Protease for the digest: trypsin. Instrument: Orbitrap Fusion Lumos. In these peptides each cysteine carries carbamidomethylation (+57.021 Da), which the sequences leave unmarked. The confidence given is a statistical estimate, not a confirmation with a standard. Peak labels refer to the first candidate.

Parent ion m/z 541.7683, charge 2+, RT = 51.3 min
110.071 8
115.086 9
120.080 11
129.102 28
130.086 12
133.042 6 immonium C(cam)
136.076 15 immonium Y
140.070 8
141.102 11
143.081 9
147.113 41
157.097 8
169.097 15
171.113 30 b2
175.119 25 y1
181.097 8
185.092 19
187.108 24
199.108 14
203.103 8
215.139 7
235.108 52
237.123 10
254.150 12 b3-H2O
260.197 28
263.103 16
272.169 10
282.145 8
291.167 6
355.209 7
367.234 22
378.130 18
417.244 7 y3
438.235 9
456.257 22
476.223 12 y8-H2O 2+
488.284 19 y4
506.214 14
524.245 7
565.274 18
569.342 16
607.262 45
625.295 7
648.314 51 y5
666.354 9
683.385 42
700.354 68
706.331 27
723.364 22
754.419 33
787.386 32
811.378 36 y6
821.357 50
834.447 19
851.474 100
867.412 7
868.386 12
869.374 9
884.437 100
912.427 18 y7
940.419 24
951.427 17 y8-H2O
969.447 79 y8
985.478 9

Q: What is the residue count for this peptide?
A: Its length is 9 residues.

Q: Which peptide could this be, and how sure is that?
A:
- IGTYCALER (99%)
Probably mixed in: AAGCGDIFGSK/2 at m/z 541.75, with 143.081 -> b2, 147.113 -> y1, 291.167 -> y3, 438.235 -> y4, 723.364 -> y7, 940.419 -> y9